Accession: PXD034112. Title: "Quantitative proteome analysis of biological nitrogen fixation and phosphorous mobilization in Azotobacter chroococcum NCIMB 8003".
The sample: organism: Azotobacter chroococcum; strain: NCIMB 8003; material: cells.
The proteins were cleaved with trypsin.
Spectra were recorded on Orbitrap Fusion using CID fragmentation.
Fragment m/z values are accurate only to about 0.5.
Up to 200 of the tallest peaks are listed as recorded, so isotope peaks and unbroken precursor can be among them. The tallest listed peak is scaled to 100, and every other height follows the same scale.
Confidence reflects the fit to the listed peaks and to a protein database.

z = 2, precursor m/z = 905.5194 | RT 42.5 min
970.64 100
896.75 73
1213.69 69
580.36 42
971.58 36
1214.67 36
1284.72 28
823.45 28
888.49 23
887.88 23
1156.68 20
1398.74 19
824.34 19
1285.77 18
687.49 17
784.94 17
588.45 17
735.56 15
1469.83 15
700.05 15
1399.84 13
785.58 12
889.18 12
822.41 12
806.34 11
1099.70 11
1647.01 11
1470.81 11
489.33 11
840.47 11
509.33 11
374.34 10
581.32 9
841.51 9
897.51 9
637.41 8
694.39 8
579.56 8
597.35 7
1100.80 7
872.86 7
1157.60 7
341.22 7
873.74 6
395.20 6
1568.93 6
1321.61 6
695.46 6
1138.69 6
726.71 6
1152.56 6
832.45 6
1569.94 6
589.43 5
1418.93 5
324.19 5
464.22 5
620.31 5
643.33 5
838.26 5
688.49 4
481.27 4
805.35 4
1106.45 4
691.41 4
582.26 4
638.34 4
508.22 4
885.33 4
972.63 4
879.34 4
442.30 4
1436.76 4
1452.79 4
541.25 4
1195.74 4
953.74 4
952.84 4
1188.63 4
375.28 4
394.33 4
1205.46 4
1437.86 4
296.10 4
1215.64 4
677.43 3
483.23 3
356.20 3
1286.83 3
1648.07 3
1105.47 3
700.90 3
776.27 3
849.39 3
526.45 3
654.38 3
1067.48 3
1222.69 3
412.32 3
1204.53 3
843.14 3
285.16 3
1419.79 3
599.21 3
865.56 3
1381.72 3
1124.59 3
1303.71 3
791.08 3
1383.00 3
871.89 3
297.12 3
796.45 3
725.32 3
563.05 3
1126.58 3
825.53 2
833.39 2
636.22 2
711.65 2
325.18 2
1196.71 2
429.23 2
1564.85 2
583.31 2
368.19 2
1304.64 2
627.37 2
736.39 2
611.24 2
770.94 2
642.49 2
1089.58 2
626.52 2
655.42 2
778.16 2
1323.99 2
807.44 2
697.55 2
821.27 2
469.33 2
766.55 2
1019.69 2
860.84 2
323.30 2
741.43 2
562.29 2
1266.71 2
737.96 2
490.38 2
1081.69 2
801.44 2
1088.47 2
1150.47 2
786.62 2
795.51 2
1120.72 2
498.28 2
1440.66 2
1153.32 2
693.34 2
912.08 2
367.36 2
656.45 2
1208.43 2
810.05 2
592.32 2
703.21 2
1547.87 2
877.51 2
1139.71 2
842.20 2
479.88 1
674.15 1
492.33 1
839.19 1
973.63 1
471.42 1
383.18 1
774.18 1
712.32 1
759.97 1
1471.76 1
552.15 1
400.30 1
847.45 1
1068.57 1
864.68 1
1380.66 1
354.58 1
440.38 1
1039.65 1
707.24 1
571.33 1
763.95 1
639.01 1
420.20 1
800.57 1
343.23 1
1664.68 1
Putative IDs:
* QIVANAGGEPSVVVDKVK, 0.99
Calculated monoisotopic mass: 1808.9996 Da
Error: +13.6 ppm
Share of listed intensity explained: 64%
Precursor neutral mass: 1809.024 Da
Stretches of unproven order: Q1-I2, P10-V12, V17-K18
Peak annotations: 970.64 [y9], 896.75 [precursor-H2O++], 1213.69 [y12], 580.36 [b6-NH3], 971.58 [y9 M+1], 1214.67 [y12 M+1], 1284.72 [y13], 823.45 [b9-NH3], 1156.68 [y11], 1398.74 [y14], 824.34 [b9-NH3 M+1], 1285.77 [y13 M+1], 687.49 [y6], 784.94 [y16++], 588.45 [y5], 735.56 [y15++], 1469.83 [y15], 700.05 [y14++], 1399.84 [y14 M+1], 822.41 [b9-H2O], 1099.70 [y10], 1470.81 [y15 M+1], 489.33 [y4], 840.47 [b9], 509.33 [b5-NH3], 374.34 [y3], 581.32 [b6-NH3 M+1], 637.41 [b7-NH3], 694.39 [b8-NH3], 597.35 [b6], 1100.80 [y10 M+1], 1157.60 [y11 M+1], 341.22 [b3], 395.20 [b4-NH3], 1568.93 [y16], 1138.69 [y11-H2O], 1569.94 [y16 M+1], 589.43 [y5 M+1], 324.19 [b3-NH3], 688.49 [y6 M+1], 638.34 [b7-NH3 M+1], 508.22 [b5-H2O], 1436.76 [b15], 1452.79 [y15-NH3], 1195.74 [y12-H2O], 394.33 [b4-H2O], 1437.86 [b15 M+1], 526.45 [b5], 654.38 [b7], 1222.69 [b13], 412.32 [b4], 1381.72 [y14-NH3], 1303.71 [b14-H2O], 1564.85 [b16], 490.38 [y4 M+1], 1139.71 [y11-H2O M+1]